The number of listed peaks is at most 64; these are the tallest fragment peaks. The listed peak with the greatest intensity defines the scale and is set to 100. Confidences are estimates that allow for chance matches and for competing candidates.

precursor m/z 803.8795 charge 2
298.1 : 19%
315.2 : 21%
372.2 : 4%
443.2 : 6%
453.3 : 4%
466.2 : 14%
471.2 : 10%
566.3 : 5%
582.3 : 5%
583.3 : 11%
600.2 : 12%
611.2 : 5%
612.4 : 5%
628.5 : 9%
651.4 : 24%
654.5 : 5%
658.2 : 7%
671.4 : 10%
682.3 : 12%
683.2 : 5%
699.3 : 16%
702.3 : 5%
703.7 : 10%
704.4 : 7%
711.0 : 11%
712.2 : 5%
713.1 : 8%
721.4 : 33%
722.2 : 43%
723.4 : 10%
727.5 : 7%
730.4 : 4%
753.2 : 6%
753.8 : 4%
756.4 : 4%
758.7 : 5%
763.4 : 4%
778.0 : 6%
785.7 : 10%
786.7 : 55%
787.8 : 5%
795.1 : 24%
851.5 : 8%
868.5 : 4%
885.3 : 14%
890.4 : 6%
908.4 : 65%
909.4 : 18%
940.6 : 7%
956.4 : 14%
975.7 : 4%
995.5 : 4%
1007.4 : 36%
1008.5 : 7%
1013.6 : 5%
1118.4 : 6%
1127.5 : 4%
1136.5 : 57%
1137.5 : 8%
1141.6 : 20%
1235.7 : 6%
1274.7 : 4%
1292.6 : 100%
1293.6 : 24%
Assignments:
  1292.6 y13
  908.4 y9
  1136.5 y11
  722.2 y7
  1007.4 y10
  721.4 b14²⁺
  795.1 p-H2O²⁺
  1293.6 y13 13C
  651.4 y6
  315.2 b2
  1141.6 b11
  298.1 b2-NH3
  909.4 y9 13C
  699.3 b6
  466.2 y4
  885.3 b8
  956.4 b9
  682.3 b6-NH3
  600.2 b5
  711.0 y14²⁺
  583.3 b5-NH3
  471.2 b4
  723.4 y7 13C
  671.4 a6
  1137.5 y11 13C
  851.5 y8
  704.4 y7-H2O
  1008.5 y10 13C
  890.4 y9-H2O
  443.2 a4
  1235.7 y12
  582.3 b5-H2O
  683.2 b6-NH3 13C
  1013.6 b10
  995.5 b10-H2O
  756.4 b7
  372.2 b3
  453.3 b4-H2O
  1274.7 y13-H2O
  868.5 b8-NH3
Plausible peptides:
* WQGVEVGEAGQGKDF (99%)
Formula: C71H103N19O24
Precursor mass error: +1.3 ppm
Intensity explained: 79%
Bonds covered: 12 of 14
From protein: Basement membrane-specific heparan sulfate proteoglycan core protein (HSPG2, P98160)
Position in protein: 4245-4259
Organism: Homo sapiens
Precursor neutral mass: 1605.744 Da

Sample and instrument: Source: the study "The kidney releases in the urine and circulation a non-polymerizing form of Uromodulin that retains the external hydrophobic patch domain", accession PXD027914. The sample material stems from Homo sapiens. Sample conditions: method: Orbitrap Fusion Lumos, chymotrypsin digest, CID. Enzymatic digestion was performed using chymotrypsin. Spectra were acquired by CID fragmentation. The fragment scans are low resolution (about ±0.5 m/z).